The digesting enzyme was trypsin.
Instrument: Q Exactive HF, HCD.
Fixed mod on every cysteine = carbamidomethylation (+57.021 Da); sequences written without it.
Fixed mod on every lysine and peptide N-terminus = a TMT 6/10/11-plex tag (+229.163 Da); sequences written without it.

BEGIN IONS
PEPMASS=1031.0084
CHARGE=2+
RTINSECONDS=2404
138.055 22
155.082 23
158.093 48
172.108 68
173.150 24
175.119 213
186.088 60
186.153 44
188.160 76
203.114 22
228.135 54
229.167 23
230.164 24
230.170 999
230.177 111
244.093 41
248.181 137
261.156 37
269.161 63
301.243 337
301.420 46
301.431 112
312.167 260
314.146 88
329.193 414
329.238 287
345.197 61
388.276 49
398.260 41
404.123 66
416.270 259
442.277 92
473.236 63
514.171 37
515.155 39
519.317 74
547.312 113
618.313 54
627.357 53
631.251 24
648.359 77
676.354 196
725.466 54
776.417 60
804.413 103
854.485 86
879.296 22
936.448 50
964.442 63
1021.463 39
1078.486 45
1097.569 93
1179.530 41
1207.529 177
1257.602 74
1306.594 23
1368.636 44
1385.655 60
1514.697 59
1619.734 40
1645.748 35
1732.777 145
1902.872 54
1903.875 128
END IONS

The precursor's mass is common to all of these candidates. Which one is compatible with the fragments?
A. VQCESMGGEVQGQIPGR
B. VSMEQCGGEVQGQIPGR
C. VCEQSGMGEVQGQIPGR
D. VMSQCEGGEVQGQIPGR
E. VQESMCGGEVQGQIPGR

Answer: B
For the b and y ions, the match counts are 14 for A, 22 for B, 13 for C, 16 for D and 16 for E.

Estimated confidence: 99%
Fragment assignments: 155.082 = int(PG), 158.093 = y(1)-NH3, 175.119 = y(1), 186.088 = int(QG), 228.135 = int(VQ), 230.170 = cleaved tag, 244.093 = int(GGE), 301.243 = a(1), 312.167 = y(3)-NH3, 314.146 = int(QGQ), 329.193 = y(3), 329.238 = b(1), 388.276 = a(2), 398.260 = b(2)-H2O, 404.123 = int(CGGE), 416.270 = b(2), 442.277 = y(4), 519.317 = a(3), 547.312 = b(3), 627.357 = y(6), 648.359 = a(4), 676.354 = b(4), 776.417 = a(5), 804.413 = b(5), 854.485 = y(8), 936.448 = a(6), 964.442 = b(6), 1021.463 = b(7), 1078.486 = b(8), 1097.569 = y(11), 1179.530 = a(9), 1207.529 = b(9), 1257.602 = y(12), 1306.594 = b(10), 1368.636 = y(13)-NH3, 1385.655 = y(13), 1514.697 = y(14), 1619.734 = b(13), 1645.748 = y(15), 1732.777 = y(16)